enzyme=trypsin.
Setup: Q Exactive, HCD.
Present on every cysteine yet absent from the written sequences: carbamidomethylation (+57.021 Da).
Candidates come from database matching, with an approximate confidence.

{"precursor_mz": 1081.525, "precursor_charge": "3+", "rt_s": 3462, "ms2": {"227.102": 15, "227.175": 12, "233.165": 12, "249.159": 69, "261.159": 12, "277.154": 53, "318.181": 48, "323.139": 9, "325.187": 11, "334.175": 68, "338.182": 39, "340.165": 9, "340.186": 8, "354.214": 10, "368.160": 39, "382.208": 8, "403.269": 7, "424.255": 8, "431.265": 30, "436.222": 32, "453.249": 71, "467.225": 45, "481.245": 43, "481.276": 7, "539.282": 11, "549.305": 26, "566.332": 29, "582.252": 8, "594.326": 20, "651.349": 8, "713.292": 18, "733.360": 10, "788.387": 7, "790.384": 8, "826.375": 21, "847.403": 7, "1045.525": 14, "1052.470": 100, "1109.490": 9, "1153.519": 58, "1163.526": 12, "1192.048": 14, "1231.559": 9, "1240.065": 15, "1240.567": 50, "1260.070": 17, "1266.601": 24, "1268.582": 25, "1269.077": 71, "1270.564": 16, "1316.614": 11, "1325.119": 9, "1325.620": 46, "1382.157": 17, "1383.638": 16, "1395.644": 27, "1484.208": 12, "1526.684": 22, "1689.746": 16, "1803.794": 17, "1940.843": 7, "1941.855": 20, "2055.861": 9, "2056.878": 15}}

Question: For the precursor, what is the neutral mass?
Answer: Multiplying (m/z − 1.00728) by 3 gives a neutral mass of 3241.553 Da.

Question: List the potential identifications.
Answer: LYGFILGPGGLVDHNYMEITPELMDEYR, probability 99%

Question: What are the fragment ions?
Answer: 227.102 is int. PE, 227.175 is int. IL, 233.165 is int. FI-CO, 249.159 is a2, 261.159 is int. FI, 277.154 is b2, 318.181 is int. GFI, 325.187 is int. LGPG, 334.175 is b3, 338.182 is y2, 340.186 is int. PEL, 368.160 is int. YGF, 424.255 is int. PGGLV, 431.265 is int. GFIL, 453.249 is a4, 467.225 is y3, 481.245 is b4, 539.282 is int. PGGLVD, 566.332 is a5, 582.252 is y4, 594.326 is b5, 713.292 is y5, 826.375 is y6, 1045.525 is b19++, 1052.470 is y8, 1153.519 is y9, 1231.559 is y21-NH3++, 1240.065 is y21++, 1260.070 is y22-NH3++, 1266.601 is y10, 1268.582 is y22++, 1269.077 is y22++ 13C, 1316.614 is y23-NH3++, 1325.119 is y23++, 1395.644 is y11, 1526.684 is y12, 1689.746 is y13, 1803.794 is y14, 1940.843 is y15, 2055.861 is y16, 2056.878 is y16 13C